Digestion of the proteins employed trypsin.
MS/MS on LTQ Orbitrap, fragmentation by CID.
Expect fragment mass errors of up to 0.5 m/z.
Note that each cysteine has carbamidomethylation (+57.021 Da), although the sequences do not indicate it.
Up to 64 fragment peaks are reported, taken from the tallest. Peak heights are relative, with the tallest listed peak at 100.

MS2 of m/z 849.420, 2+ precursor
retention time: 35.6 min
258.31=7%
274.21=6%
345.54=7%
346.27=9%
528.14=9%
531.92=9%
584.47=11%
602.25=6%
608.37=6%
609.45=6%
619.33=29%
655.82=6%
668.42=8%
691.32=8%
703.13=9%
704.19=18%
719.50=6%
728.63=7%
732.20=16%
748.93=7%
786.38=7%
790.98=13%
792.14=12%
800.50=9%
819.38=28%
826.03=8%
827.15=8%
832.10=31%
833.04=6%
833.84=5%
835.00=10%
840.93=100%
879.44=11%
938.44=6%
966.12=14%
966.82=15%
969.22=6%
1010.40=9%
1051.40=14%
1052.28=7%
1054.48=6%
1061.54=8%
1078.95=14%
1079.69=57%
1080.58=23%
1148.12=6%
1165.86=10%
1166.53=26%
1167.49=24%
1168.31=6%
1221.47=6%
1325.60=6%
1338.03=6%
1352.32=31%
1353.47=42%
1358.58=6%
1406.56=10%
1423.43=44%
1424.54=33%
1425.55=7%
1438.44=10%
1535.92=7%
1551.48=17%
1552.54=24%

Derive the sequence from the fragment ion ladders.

Precursor record: m/z 849.420 | charge 2+ | neutral mass 1696.825 Da.

Stepping through the y ions from the C-terminus, beginning from water plus a proton (19.018):
y? 346.27: +327.25 = a gap, left open
y? 619.33: +273.06 = maybe C(+57.02) + L/I, or S + W; order not shown
y? 732.20: +112.87 = L/I
y? 879.44: +147.24 = F
Last y -> MH+ (whole peptide): 818.39 = a gap, left open

b ions, from the N-terminus, starting at a proton (1.007):
b? 528.14: +527.13 = a gap, left open
b? 691.32: +163.18 = Y
b? 819.38: +128.06 = K/Q
b? 1079.69: +260.31 = maybe E + M, or F + L/I, or L/I + M(+15.99), or P + Y; order not shown
b? 1166.53: +86.84 = S
b? 1352.32: +185.79 = W
b? 1423.43: +71.11 = A
b? 1551.48: +128.05 = K/Q
Subtract the last b ion from the whole peptide (MH+, less water): 128.34 = K/Q

Together the steps give <gap 527.13>Y(K/Q)FLSWA(K/Q)(K/Q), with each open stretch written as its mass. Leu and Ile weigh the same, so both are written L.

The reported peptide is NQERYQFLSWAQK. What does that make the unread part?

527.13: NQER, 527.245 by calculation
The peptide's calculated mass is 1696.832 Da.

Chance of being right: 99%
Assignments: 1079.69 b(8)+; 1423.43 b(11)+; 1424.54 b(11)+ iso1; 1352.32 b(10)+; 619.33 y(5)+; 819.38 b(6)+; 1166.53 b(9)+; 1167.49 b(9)+ iso1; 1080.58 b(8)+ iso1; 1551.48 b(12)+; 732.20 y(6)+; 879.44 y(7)+; 1406.56 b(11)-NH3+; 346.27 y(3)+; 528.14 b(4)+; 1061.54 b(8)-H2O+; 691.32 b(5)+; 728.63 y(11)++; 602.25 y(5)-NH3+; 938.44 a(7)+; 719.50 y(11)-H2O++